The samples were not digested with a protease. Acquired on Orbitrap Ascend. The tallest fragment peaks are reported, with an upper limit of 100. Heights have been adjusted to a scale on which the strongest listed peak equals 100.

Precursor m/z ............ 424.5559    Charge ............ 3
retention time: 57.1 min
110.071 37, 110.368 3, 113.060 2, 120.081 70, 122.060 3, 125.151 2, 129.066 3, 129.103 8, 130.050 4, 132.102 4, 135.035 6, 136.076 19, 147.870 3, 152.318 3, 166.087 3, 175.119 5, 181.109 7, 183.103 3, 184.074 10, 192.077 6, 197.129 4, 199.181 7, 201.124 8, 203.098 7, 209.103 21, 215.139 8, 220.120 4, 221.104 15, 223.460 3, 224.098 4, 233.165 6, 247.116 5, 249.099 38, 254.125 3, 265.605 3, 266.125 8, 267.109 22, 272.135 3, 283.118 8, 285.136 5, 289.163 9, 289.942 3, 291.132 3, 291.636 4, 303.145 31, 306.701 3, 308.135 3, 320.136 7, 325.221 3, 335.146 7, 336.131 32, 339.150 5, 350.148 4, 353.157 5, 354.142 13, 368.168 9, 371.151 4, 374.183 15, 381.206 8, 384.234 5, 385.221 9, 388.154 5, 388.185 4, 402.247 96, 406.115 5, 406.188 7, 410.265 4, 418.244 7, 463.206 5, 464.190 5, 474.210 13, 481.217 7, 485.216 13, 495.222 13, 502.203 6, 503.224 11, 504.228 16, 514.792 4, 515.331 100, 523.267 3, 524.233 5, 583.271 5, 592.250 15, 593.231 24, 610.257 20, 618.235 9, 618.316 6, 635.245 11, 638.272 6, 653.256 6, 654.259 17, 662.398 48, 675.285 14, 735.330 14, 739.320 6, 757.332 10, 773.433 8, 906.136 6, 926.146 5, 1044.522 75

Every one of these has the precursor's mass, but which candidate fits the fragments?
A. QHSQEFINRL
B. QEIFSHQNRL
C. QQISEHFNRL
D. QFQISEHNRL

A, i.e. QHSQEFINRL. b and y ions matched: 9 for A, 2 for B, 2 for C and 2 for D.

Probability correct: 99%
Peak identities:
m/z 110.071: Imm-H
m/z 120.081: Imm-F
m/z 132.102: y1
m/z 249.099: b2-NH3
m/z 266.125: b2
m/z 335.146: b3-H2O
m/z 336.131: b3-NH3
m/z 353.157: b3
m/z 384.234: y3-H2O
m/z 385.221: y3-NH3
m/z 402.247: y3
m/z 463.206: b4-H2O
m/z 464.190: b4-NH3
m/z 481.217: b4
m/z 515.331: y4
m/z 592.250: b5-H2O
m/z 593.231: b5-NH3
m/z 610.257: b5
m/z 662.398: y5
m/z 739.320: b6-H2O
m/z 757.332: b6
m/z 773.433: y6-H2O
Probably co-isolated: EHSPSDLEAHF/3 at m/z 423.52, with y1 166.087, b2 267.109, y2 303.145, b3 354.142, y3 374.183, y4 503.224, b6 653.256